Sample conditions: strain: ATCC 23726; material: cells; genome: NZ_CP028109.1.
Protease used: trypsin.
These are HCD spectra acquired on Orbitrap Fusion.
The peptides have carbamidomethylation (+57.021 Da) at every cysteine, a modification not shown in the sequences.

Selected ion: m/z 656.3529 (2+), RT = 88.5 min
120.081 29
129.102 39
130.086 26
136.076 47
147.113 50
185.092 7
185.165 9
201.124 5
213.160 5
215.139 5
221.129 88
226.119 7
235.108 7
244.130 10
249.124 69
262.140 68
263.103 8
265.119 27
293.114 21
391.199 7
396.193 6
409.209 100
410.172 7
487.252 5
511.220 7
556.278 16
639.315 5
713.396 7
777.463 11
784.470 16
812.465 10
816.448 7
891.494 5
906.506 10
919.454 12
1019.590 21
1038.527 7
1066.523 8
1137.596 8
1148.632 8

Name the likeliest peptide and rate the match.
1) YELEIRDFVK (99%)

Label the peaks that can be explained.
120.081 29 imm F
129.102 39 y1-18
130.086 26 y1-17
136.076 47 imm Y
147.113 50 y1
185.092 7 n/a
185.165 9 n/a
201.124 5 n/a
213.160 5 n/a
215.139 5 n/a
221.129 88 n/a
226.119 7 n/a
235.108 7 n/a
244.130 10 n/a
249.124 69 n/a
262.140 68 n/a
263.103 8 n/a
265.119 27 a2
293.114 21 b2
391.199 7 n/a
396.193 6 n/a
409.209 100 n/a
410.172 7 n/a
487.252 5 n/a
511.220 7 n/a
556.278 16 n/a
639.315 5 n/a
713.396 7 n/a
777.463 11 y6
784.470 16 n/a
812.465 10 n/a
816.448 7 n/a
891.494 5 n/a
906.506 10 y7
919.454 12 b7
1019.590 21 y8
1038.527 7 a8
1066.523 8 b8
1137.596 8 n/a
1148.632 8 y9

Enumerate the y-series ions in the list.
y1, y6, y7, y8 and y9.